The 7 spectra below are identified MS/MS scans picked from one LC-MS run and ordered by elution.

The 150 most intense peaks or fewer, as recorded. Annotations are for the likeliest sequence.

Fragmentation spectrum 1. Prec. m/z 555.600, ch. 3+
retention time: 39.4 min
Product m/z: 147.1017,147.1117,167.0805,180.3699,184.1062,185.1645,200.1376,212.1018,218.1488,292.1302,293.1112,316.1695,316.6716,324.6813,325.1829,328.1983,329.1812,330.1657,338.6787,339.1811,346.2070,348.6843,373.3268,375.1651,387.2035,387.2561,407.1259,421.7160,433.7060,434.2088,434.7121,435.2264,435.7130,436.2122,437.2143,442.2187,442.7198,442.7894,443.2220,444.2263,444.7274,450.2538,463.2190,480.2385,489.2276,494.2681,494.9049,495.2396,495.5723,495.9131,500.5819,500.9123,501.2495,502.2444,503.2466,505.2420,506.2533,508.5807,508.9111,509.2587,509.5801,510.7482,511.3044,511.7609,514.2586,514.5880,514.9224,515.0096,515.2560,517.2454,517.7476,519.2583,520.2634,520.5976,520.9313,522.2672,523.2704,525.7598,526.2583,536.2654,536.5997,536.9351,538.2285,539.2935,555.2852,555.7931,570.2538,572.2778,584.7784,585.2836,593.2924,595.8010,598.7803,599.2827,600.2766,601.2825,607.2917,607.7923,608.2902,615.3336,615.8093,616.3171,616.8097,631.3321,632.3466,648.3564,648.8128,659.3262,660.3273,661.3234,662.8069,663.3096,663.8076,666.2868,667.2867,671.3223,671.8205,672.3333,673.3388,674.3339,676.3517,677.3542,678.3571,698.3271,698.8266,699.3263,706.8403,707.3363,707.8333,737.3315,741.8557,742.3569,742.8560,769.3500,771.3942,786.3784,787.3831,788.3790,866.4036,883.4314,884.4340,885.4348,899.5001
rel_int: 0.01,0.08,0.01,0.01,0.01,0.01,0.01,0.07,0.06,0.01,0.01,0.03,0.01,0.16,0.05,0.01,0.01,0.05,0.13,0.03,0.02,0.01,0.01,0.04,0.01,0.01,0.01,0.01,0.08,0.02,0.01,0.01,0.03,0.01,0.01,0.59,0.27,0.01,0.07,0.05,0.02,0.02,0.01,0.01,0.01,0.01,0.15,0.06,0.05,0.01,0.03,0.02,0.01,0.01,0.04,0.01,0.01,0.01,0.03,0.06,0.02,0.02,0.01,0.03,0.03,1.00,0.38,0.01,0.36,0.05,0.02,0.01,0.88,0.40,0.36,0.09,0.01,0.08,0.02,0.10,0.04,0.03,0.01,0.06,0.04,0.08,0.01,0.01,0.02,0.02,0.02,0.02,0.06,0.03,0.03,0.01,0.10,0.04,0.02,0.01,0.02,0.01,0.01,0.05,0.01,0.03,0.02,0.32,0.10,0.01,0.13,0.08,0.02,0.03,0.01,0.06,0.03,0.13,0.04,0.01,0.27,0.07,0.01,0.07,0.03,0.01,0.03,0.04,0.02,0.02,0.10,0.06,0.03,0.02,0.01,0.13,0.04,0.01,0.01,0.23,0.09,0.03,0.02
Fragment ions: 147.1117 [y1 +K] | 218.1488 [y2 +A] | 346.2070 [y3 +Q] | 672.3333 [y5 +YY] | 786.3784 [y6 +N] | 883.4314 [y7 +P] | 442.2187 [y7(2+)] | 510.7482 [y8(2+) +H] | 595.8010 [y10(2+) +GI] | 200.1376 [y2-H2O] | 328.1983 [y3-H2O] | 329.1812 [y3-NH3] | 769.3500 [y6-NH3] | 866.4036 [y7-NH3] | 433.7060 [y7-NH3(2+)] | 570.2538 [b9-NH3(2+)] | 375.1651 [internal-PNY] | 437.2143 [internal-EGIH] | 538.2285 [internal-PNYY] | 666.2868 [internal-PNYYQ] | 434.2088 [y7-NH3(2+) M+1] | 434.7121 [y7-NH3(2+) M+2] | 442.7198 [y7(2+) M+1] | 443.2220 [y7(2+) M+2] | 667.2867 [internal-PNYYQ M+1] | 673.3388 [y5 M+1] | 787.3831 [y6 M+1] | 884.4340 [y7 M+1] | 885.4348 [y7 M+2]
Putative IDs:
1. (+42.01)-M(+15.99)REGIHPNYYQAK: 0.99
Matched intensity: 22%

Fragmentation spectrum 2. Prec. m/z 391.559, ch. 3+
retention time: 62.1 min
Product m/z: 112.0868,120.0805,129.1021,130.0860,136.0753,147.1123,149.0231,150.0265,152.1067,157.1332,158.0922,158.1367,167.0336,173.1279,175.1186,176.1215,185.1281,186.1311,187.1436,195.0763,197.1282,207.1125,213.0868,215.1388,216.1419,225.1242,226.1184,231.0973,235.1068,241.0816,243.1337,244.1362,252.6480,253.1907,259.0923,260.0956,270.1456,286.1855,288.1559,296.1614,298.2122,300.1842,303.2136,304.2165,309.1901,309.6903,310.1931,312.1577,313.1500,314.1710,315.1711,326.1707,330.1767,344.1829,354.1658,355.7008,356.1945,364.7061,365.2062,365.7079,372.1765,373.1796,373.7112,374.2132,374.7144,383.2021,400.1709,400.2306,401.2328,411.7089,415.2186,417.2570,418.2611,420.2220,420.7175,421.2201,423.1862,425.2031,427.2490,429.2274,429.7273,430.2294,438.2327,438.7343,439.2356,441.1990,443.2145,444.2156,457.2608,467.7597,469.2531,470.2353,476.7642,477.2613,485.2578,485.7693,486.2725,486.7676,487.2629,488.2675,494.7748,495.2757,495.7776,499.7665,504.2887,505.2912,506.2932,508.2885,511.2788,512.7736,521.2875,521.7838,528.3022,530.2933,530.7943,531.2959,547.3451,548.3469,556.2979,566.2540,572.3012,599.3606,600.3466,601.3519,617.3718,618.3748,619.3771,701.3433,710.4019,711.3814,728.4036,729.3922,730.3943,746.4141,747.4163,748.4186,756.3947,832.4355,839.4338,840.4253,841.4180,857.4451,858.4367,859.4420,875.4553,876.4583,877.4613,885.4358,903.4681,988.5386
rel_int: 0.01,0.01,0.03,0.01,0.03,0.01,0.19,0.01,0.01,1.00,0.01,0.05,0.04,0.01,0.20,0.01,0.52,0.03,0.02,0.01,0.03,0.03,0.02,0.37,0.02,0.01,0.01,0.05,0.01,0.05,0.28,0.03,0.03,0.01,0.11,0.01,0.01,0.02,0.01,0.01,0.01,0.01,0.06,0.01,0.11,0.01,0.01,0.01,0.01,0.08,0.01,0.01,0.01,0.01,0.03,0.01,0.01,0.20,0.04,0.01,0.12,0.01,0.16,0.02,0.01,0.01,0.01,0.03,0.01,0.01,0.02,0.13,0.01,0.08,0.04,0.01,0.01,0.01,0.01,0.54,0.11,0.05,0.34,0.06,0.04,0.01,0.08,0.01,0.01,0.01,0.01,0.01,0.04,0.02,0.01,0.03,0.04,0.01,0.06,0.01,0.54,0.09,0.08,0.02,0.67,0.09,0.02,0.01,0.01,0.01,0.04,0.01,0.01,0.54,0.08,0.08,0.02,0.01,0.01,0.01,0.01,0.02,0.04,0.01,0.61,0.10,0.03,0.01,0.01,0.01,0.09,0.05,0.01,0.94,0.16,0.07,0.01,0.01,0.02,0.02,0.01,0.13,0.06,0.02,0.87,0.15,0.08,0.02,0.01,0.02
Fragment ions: 175.1186 [y1 +R] | 303.2136 [y2 +K] | 417.2570 [y3 +N] | 504.2887 [y4 +S] | 252.6480 [y4(2+)] | 617.3718 [y5 +L] | 309.1901 [y5(2+)] | 746.4141 [y6 +E] | 373.7112 [y6(2+)] | 875.4553 [y7 +E] | 438.2327 [y7(2+)] | 988.5386 [y8 +L] | 494.7748 [y8(2+)] | 530.2933 [y9(2+) +A] | 185.1281 [b2 +IA] | 298.2122 [b3 +L] | 556.2979 [b5 +EE] | 158.0922 [y1-NH3] | 286.1855 [y2-NH3] | 400.2306 [y3-NH3] | 487.2629 [y4-NH3] | 599.3606 [y5-H2O] | 600.3466 [y5-NH3] | 300.1842 [y5-H2O(2+)] | 728.4036 [y6-H2O] | 729.3922 [y6-NH3] | 364.7061 [y6-H2O(2+)] | 857.4451 [y7-H2O] | 858.4367 [y7-NH3] | 429.2274 [y7-H2O(2+)] | 485.7693 [y8-H2O(2+)] | 521.2875 [y9-H2O(2+)] | 157.1332 [a2] | 528.3022 [a5] | 215.1388 [internal-LE-CO] | 225.1242 [internal-LE-H2O] | 231.0973 [internal-EE-CO] | 241.0816 [internal-EE-H2O] | 243.1337 [internal-LE] | 259.0923 [internal-EE] | 296.1614 [internal-ALE-H2O] | 314.1710 [internal-ALE] | 330.1767 [internal-SNK] | 354.1658 [internal-LEE-H2O] | 372.1765 [internal-LEE] | 443.2145 [internal-ALEE] | 485.2578 [internal-LEEL] | 112.0868 [immonium R-NH3] | 158.1367 [a2 M+1] | 176.1215 [y1 M+1] | 186.1311 [b2 M+1] | 216.1419 [internal-LE-CO M+1] | 244.1362 [internal-LE M+1] | 260.0956 [internal-EE M+1] | 304.2165 [y2 M+1] | 309.6903 [y5(2+) M+1] | 310.1931 [y5(2+) M+2] | 315.1711 [internal-ALE M+1] | 365.2062 [y6-H2O(2+) M+1] | 365.7079 [y6-H2O(2+) M+2] | 373.1796 [internal-LEE M+1] | 374.2132 [y6(2+) M+1] | 374.7144 [y6(2+) M+2] | 401.2328 [y3-NH3 M+1] | 418.2611 [y3 M+1] | 429.7273 [y7-H2O(2+) M+1] | 430.2294 [y7-H2O(2+) M+2] | 438.7343 [y7(2+) M+1] | 439.2356 [y7(2+) M+2] | 444.2156 [internal-ALEE M+1] | 486.2725 [y8-H2O(2+) M+1] | 488.2675 [y4-NH3 M+1] | 495.2757 [y8(2+) M+1] | 495.7776 [y8(2+) M+2] | 505.2912 [y4 M+1] | 506.2932 [y4 M+2] | 530.7943 [y9(2+) M+1] | 531.2959 [y9(2+) M+2] | 601.3519 [y5-NH3 M+1] | 618.3748 [y5 M+1] | 619.3771 [y5 M+2] | 730.3943 [y6-NH3 M+1] | 747.4163 [y6 M+1] | 748.4186 [y6 M+2] | 859.4420 [y7-NH3 M+1] | 876.4583 [y7 M+1] | 877.4613 [y7 M+2]
Putative IDs:
1. IALEELSNKR: 0.99
Matched intensity: 91%

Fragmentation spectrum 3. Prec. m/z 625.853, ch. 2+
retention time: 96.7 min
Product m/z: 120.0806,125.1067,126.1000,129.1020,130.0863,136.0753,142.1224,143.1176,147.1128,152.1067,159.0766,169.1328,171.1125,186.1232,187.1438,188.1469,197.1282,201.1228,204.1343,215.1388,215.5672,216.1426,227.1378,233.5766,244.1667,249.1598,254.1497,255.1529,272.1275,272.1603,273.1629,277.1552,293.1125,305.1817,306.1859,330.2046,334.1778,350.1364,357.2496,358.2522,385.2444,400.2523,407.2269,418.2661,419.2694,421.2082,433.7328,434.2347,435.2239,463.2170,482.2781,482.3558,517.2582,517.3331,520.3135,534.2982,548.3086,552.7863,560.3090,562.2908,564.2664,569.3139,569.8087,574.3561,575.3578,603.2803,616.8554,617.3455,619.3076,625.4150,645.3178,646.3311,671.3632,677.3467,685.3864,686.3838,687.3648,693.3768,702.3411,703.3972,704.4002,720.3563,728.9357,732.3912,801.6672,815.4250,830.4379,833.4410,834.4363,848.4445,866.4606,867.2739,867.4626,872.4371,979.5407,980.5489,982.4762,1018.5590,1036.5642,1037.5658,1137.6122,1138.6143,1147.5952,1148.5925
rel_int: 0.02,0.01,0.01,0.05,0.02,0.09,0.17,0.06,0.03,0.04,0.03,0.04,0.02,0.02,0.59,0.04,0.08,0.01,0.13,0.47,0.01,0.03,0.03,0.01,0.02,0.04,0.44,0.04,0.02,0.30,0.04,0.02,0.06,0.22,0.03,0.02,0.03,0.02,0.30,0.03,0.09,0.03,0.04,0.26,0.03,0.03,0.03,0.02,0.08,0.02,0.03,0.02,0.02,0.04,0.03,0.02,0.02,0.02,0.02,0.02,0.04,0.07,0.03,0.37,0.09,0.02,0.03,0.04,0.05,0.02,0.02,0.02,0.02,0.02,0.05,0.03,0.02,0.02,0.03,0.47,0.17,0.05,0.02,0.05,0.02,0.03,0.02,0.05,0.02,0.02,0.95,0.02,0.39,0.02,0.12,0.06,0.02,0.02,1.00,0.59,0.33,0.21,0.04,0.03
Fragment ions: 147.1128 [y1 +K] | 204.1343 [y2 +G] | 305.1817 [y3 +T] | 418.2661 [y4 +L] | 517.3331 [y5 +V] | 574.3561 [y6 +G] | 703.3972 [y7 +E] | 866.4606 [y8 +Y] | 433.7328 [y8(2+)] | 979.5407 [y9 +L] | 1036.5642 [y10 +G] | 1137.6122 [y11 +T] | 569.3139 [y11(2+)] | 215.1388 [b2 +IT] | 272.1603 [b3 +G] | 385.2444 [b4 +L] | 548.3086 [b5 +Y] | 677.3467 [b6 +E] | 833.4410 [b8 +GV] | 129.1020 [y1-H2O] | 130.0863 [y1-NH3] | 186.1232 [y2-H2O] | 400.2523 [y4-H2O] | 685.3864 [y7-H2O] | 848.4445 [y8-H2O] | 1018.5590 [y10-H2O] | 560.3090 [y11-H2O(2+)] | 197.1282 [b2-H2O] | 254.1497 [b3-H2O] | 815.4250 [b8-H2O] | 187.1438 [a2] | 244.1667 [a3] | 357.2496 [a4] | 520.3135 [a5] | 617.3455 [parent-NH3(2+)] | 143.1176 [internal-GL-CO] | 159.0766 [internal-TG] | 171.1125 [internal-GL] | 249.1598 [internal-LY-CO] | 277.1552 [internal-LY] | 293.1125 [internal-YE] | 334.1778 [internal-GLY] | 350.1364 [internal-YEG] | 435.2239 [internal-TGLY] | 463.2170 [internal-GLYE] | 136.0753 [immonium Y] | 188.1469 [a2 M+1] | 216.1426 [b2 M+1] | 255.1529 [b3-H2O M+1] | 273.1629 [b3 M+1] | 306.1859 [y3 M+1] | 358.2522 [a4 M+1] | 419.2694 [y4 M+1] | 434.2347 [y8(2+) M+1] | 575.3578 [y6 M+1] | 686.3838 [y7-H2O M+1] | 704.4002 [y7 M+1] | 867.4626 [y8 M+1] | 980.5489 [y9 M+1] | 1037.5658 [y10 M+1] | 1138.6143 [y11 M+1]
Putative IDs:
1. ITGLYEGVLTGK: 0.99
Matched intensity: 88%

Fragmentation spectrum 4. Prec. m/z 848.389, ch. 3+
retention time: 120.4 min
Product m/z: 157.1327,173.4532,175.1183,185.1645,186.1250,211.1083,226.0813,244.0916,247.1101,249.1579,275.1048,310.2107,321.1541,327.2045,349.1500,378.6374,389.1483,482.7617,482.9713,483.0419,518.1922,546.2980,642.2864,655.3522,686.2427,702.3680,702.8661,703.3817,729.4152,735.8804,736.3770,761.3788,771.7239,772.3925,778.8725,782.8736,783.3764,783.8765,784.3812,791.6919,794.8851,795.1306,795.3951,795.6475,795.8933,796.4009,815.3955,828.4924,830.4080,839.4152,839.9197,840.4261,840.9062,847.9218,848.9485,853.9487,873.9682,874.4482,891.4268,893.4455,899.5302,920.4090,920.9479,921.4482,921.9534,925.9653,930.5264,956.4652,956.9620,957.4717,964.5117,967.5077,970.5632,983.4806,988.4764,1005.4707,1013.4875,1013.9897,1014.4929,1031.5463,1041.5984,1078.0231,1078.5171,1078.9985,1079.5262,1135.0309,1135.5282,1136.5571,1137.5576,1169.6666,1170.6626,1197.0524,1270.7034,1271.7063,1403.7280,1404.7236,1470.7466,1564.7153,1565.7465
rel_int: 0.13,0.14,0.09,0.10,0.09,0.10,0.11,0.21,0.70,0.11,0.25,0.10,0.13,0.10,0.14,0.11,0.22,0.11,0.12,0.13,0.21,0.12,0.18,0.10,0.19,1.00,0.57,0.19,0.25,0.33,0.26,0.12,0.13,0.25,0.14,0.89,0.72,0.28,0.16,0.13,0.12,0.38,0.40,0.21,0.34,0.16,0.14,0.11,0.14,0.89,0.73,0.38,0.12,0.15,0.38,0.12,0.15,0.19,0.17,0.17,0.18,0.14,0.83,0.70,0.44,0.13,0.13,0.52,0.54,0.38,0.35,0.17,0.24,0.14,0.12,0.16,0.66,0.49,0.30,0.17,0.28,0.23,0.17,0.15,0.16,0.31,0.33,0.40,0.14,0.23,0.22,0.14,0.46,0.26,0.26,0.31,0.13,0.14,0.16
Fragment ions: 964.5117 [y9] | 482.7617 [y9(2+)] | 1136.5571 [y11 +GD] | 1403.7280 [y14 +PGL] | 702.3680 [y14(2+)] | 782.8736 [y15(2+) +C[+58.0055]] | 839.4152 [y16(2+) +I] | 920.9479 [y17(2+) +Y] | 956.4652 [y18(2+) +A] | 1013.4875 [y19(2+) +N] | 1078.0231 [y20(2+) +E] | 1135.0309 [y21(2+) +N] | 275.1048 [b2 +C[+58.0055]L] | 389.1483 [b3 +N] | 518.1922 [b4 +E] | 830.4080 [y16-H2O(2+)] | 686.2427 [b6-NH3] | 247.1101 [a2] | 226.0813 [internal-NE-H2O] | 244.0916 [internal-NE] | 349.1500 [internal-NAY] | 702.8661 [y14(2+) M+1] | 783.3764 [y15(2+) M+1] | 783.8765 [y15(2+) M+2] | 784.3812 [y15(2+) M+3] | 839.9197 [y16(2+) M+1] | 840.4261 [y16(2+) M+2] | 921.4482 [y17(2+) M+1] | 921.9534 [y17(2+) M+2] | 956.9620 [y18(2+) M+1] | 957.4717 [y18(2+) M+2] | 1013.9897 [y19(2+) M+1] | 1014.4929 [y19(2+) M+2] | 1078.5171 [y20(2+) M+1] | 1135.5282 [y21(2+) M+1] | 1137.5576 [y11 M+1] | 1404.7236 [y14 M+1]
Putative IDs:
1. C[+58.0055]LNENAYIC[+58.0055]PGLGDAGDRIFGTK: 0.90
Probably co-isolated: AIAAVTGAAAAVGAEAILR (2+), giving 175.1183 [y1] | 327.2045 [b4] | 828.4924 [y8] | 899.5302 [y9] | 970.5632 [y10] | 1041.5984 [y11] | 1169.6666 [y13] | 1270.7034 [y14]

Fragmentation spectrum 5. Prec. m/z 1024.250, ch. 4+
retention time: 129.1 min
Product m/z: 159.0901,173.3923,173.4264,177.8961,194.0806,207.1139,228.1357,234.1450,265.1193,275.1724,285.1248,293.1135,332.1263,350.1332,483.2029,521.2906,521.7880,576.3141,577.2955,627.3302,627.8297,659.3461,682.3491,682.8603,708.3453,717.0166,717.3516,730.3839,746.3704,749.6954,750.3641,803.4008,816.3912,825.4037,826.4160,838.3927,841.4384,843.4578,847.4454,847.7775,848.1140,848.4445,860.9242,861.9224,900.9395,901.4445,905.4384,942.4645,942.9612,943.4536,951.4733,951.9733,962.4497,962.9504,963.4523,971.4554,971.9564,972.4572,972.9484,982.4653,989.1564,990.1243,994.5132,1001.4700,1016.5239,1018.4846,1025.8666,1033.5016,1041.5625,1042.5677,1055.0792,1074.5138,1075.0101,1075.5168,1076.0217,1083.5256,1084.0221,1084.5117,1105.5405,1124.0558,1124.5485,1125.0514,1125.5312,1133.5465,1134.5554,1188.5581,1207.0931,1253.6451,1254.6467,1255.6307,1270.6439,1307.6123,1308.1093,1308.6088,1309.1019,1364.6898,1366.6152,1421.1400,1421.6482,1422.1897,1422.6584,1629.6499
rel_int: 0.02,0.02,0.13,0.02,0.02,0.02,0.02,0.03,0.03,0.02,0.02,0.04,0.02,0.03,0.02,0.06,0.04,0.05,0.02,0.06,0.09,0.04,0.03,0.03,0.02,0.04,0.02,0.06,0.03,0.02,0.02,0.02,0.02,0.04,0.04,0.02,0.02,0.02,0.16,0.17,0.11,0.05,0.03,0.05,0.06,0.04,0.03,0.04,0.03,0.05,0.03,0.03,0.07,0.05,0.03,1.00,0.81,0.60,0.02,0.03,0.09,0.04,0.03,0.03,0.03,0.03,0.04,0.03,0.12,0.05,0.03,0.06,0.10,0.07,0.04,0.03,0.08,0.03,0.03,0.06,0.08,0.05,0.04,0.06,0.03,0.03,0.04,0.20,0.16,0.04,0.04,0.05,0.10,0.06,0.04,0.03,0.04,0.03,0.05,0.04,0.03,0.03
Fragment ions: 275.1724 [y3 +GAK] | 659.3461 [y7] | 730.3839 [y8 +A] | 843.4578 [y9 +L] | 1041.5625 [y11 +PT] | 521.2906 [y11(2+)] | 1253.6451 [y13 +PD] | 627.3302 [y13(2+)] | 1001.4700 [b9] | 1270.6439 [b11 +RL] | 750.3641 [b13(2+) +ND] | 900.9395 [b16(2+) +MGL] | 951.4733 [b17(2+) +T] | 1083.5256 [b19(2+) +YT] | 1307.6123 [b23(2+)] | 1018.4846 [b27(3+)] | 1364.6898 [y14-NH3] | 682.3491 [y14-H2O(2+)] | 942.4645 [b17-H2O(2+)] | 1074.5138 [b19-H2O(2+)] | 1075.0101 [b19-NH3(2+)] | 1124.0558 [b20-H2O(2+)] | 332.1263 [internal-FSD-H2O] | 350.1332 [internal-FSD] | 521.7880 [y11(2+) M+1] | 627.8297 [y13(2+) M+1] | 901.4445 [b16(2+) M+1] | 942.9612 [b17-H2O(2+) M+1] | 951.9733 [b17(2+) M+1] | 1042.5677 [y11 M+1] | 1075.5168 [b19-NH3(2+) M+1] | 1076.0217 [b19-NH3(2+) M+2] | 1084.0221 [b19(2+) M+1] | 1124.5485 [b20-H2O(2+) M+1] | 1125.0514 [b20-H2O(2+) M+2] | 1254.6467 [y13 M+1] | 1308.1093 [b23(2+) M+1] | 1308.6088 [b23(2+) M+2] | 1309.1019 [b23(2+) M+3]
Putative IDs:
1. NGYTHVITDRLNDMGLTYTVFSDVQPDPTLANAQAGAK: 0.90
Matched intensity: 31%

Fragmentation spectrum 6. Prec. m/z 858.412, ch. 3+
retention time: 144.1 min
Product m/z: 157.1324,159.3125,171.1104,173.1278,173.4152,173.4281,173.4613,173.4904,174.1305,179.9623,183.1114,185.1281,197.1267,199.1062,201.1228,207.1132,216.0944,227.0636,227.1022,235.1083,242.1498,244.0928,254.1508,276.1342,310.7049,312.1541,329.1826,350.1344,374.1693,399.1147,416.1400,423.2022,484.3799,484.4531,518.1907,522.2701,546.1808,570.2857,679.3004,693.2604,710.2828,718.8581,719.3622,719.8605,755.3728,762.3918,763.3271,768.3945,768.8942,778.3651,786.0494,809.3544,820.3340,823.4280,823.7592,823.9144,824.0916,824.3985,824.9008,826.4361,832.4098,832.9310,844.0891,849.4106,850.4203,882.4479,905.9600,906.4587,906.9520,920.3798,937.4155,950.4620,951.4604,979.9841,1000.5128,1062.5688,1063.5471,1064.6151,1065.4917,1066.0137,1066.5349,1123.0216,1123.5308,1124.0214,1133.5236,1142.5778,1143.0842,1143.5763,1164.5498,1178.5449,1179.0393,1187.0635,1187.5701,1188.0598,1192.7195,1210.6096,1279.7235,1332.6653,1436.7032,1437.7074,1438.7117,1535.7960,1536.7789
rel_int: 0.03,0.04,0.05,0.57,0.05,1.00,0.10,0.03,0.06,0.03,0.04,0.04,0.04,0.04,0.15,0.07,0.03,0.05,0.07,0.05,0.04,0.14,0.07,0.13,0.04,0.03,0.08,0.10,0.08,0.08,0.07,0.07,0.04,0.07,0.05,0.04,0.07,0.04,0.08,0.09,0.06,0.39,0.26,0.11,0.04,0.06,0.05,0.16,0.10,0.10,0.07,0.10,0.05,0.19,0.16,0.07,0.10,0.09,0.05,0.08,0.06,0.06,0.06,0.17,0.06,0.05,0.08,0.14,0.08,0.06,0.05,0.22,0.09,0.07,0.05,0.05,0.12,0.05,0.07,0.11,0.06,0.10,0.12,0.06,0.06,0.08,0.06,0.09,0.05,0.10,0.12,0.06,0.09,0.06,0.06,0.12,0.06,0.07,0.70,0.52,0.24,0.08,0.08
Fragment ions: 679.3004 [y5] | 778.3651 [y6 +V] | 849.4106 [y7 +A] | 950.4620 [y8 +T] | 1063.5471 [y9 +L] | 1210.6096 [y10 +F] | 1436.7032 [y12 +PE] | 718.8581 [y12(2+)] | 1535.7960 [y13 +V] | 768.3945 [y13(2+)] | 832.4098 [y14(2+) +Q] | 905.9600 [y15(2+) +F] | 1123.0216 [y19(2+)] | 1187.0635 [y20(2+) +Q] | 201.1228 [b2 +SI] | 329.1826 [b3 +Q] | 763.3271 [b7] | 823.4280 [y14-H2O(2+)] | 823.9144 [y14-NH3(2+)] | 1178.5449 [y20-NH3(2+)] | 183.1114 [b2-H2O] | 312.1541 [b3-NH3] | 173.1278 [a2] | 197.1267 [internal-VP] | 199.1062 [internal-PE-CO] | 227.1022 [internal-PE] | 242.1498 [internal-IQ] | 244.0928 [internal-QD] | 276.1342 [internal-FQ] | 374.1693 [internal-PEF] | 416.1400 [internal-QDGD] | 423.2022 [internal-FFQ] | 522.2701 [internal-FFQV] | 719.3622 [y12(2+) M+1] | 719.8605 [y12(2+) M+2] | 768.8942 [y13(2+) M+1] | 850.4203 [y7 M+1] | 906.4587 [y15(2+) M+1] | 951.4604 [y8 M+1] | 1123.5308 [y19(2+) M+1] | 1179.0393 [y20-NH3(2+) M+1] | 1187.5701 [y20(2+) M+1] | 1437.7074 [y12 M+1] | 1438.7117 [y12 M+2]
Putative IDs:
1. SIQDGDFFQVPEFLTAVENC[+58.0055]KK: 0.90

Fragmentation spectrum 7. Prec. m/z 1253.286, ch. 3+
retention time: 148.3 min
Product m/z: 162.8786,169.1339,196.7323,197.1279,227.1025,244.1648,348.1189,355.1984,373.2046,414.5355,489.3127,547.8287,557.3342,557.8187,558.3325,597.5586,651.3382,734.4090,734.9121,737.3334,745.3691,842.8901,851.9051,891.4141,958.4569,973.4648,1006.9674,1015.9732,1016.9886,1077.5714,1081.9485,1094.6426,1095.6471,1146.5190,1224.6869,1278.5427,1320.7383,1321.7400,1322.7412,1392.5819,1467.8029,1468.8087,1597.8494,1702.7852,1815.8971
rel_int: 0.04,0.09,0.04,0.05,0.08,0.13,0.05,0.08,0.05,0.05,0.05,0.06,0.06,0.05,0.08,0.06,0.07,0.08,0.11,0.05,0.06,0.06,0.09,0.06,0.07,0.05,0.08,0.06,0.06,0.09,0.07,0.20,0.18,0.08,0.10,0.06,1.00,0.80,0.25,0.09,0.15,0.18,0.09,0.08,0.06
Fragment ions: 244.1648 [y2 +PK] | 373.2046 [y3 +E] | 557.3342 [y5 +AI] | 1094.6426 [y10] | 547.8287 [y10(2+)] | 1320.7383 [y12 +PE] | 1467.8029 [y13 +F] | 734.4090 [y13(2+)] | 745.3691 [b8] | 1278.5427 [b12] | 1392.5819 [b13 +N] | 1015.9732 [b19(2+)] | 355.1984 [y3-H2O] | 842.8901 [b16-NH3(2+)] | 1006.9674 [b19-H2O(2+)] | 169.1339 [internal-PV-CO] | 197.1279 [internal-PV] | 227.1025 [internal-PE] | 348.1189 [internal-ESM] | 734.9121 [y13(2+) M+1] | 1095.6471 [y10 M+1] | 1321.7400 [y12 M+1] | 1322.7412 [y12 M+2] | 1468.8087 [y13 M+1]
Putative IDs:
1. VTGTGDTIC[+58.0055]DEKNPVILESMEFPEPVIDIAIEPK: 0.90

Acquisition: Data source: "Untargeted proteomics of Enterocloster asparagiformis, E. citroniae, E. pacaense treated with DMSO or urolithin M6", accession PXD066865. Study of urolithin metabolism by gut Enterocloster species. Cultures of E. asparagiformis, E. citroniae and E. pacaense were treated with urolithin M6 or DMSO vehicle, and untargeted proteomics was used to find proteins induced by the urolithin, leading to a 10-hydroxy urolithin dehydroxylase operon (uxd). The sample: material: cell lysate; treatment: vehicle (DMSO); time: 4 h. The peptides result from digestion with trypsin. What were the spectra measured on? Orbitrap Fusion.